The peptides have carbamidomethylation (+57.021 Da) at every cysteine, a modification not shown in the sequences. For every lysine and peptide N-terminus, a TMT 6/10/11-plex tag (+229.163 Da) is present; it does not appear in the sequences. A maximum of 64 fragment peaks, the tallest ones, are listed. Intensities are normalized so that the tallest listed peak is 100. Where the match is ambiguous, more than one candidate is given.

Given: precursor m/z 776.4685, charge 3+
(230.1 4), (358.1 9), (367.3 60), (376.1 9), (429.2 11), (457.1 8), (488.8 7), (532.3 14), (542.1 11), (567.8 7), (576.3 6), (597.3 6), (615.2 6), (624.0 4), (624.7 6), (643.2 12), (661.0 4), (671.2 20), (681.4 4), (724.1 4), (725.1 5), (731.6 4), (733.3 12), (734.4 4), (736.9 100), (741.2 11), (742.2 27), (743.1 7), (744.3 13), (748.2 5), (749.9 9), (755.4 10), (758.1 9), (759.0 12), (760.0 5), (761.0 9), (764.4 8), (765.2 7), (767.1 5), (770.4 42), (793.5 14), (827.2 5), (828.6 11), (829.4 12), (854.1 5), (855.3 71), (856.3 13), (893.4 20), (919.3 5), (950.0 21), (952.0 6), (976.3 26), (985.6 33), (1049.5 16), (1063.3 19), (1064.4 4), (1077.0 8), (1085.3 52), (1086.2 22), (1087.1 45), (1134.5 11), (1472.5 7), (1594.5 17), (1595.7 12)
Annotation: [(376.1, "y1"), (733.3, "y2"), (367.3, "y2^2"), (919.3, "y4"), (976.3, "y5"), (488.8, "y5^2"), (1063.3, "y6"), (1134.5, "y7"), (567.8, "y7^2"), (1472.5, "y10"), (736.9, "y10^2"), (793.5, "y11^2"), (829.4, "y12^2"), (893.4, "y13^2"), (950.0, "y14^2"), (985.6, "y15^2"), (429.2, "b2"), (542.1, "b3"), (671.2, "b4"), (742.2, "b5"), (855.3, "b6"), (597.3, "b9^2"), (1594.5, "b14"), (615.2, "y8-H2O^2"), (643.2, "a4"), (827.2, "a6"), (358.1, "b1 or y1-H2O"), (770.4, "prec-H2O^3"), (734.4, "y2 isotope"), (743.1, "b5 isotope"), (856.3, "b6 isotope"), (1064.4, "y6 isotope"), (1595.7, "b14 isotope")]
Assignment: QALEALPQLASGADKK
P(correct): 99%
PTMs: only the fixed ones | Elemental formula: C95[13C]12H182N23[15N]3O30 | Precursor mass error: +0.3 ppm | Explained intensity: 66% | Backbone bonds with an ion: 12 of 15 | Organism: Mus musculus | Precursor neutral mass: 2326.384 Da

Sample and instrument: The sample was sourced from Mus musculus. Digest: trypsin. Fragmentation | CID. Fragment m/z values are accurate only to about 0.5.